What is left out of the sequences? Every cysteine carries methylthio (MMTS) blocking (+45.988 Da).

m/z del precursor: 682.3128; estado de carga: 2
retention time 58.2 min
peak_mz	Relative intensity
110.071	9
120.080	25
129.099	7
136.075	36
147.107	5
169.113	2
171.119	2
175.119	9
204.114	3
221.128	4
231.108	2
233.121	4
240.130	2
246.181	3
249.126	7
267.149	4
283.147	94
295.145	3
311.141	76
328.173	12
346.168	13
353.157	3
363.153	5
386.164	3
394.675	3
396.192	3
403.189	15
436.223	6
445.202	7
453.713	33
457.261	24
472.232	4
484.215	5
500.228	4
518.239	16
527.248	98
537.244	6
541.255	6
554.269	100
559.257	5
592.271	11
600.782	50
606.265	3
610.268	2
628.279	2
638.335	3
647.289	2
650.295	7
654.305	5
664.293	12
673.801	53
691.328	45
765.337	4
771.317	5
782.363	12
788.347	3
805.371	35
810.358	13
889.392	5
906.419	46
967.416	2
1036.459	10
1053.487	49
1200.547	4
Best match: YFFTNHP[+15.9949]EHR
How sure: likely
Not ruled out: YFFTNHPEH[+15.9949]R - unlikely
These differ only in where the modification sits.
Precursor neutral mass: 1362.611 Da
Ions assigned for the first candidate: 110.07 (Imm-H); 120.08 (Imm-F); 136.08 (Imm-Y); 175.12 (y1+); 221.13 (FT-CO internal); 249.13 (FT internal); 267.15 (FF-CO internal); 283.15 (a2+); 295.15 (FF internal); 311.14 (b2+); 346.17 (y5++); 353.16 (TNH internal); 394.68 (y6-NH3++); 396.19 (FFT internal); 403.19 (y6++); 445.20 (y7-NH3++); 453.71 (y7++); 500.23 (FTNH internal); 518.24 (y8-H2O++); 527.25 (y8++); 537.24 (y4-NH3+); 554.27 (y4+); 559.26 (b4+); 592.27 (y9-NH3++); 600.78 (y9++); 673.80 (parent-NH3++); 691.33 (y5+); 782.36 (a6+); 788.35 (y6-NH3+); 805.37 (y6+); 810.36 (b6+); 889.39 (y7-NH3+); 906.42 (y7+); 1036.46 (y8-NH3+); 1053.49 (y8+); 1200.55 (y9+)

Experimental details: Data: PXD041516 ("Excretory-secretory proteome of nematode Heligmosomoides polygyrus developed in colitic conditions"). The material is from Heligmosomoides polygyrus bakeri. The sample: material: excretory-secretory products; time: L4 stage (6 days post infection). Protein cleavage by trypsin. The instrument used was LTQ Orbitrap Elite.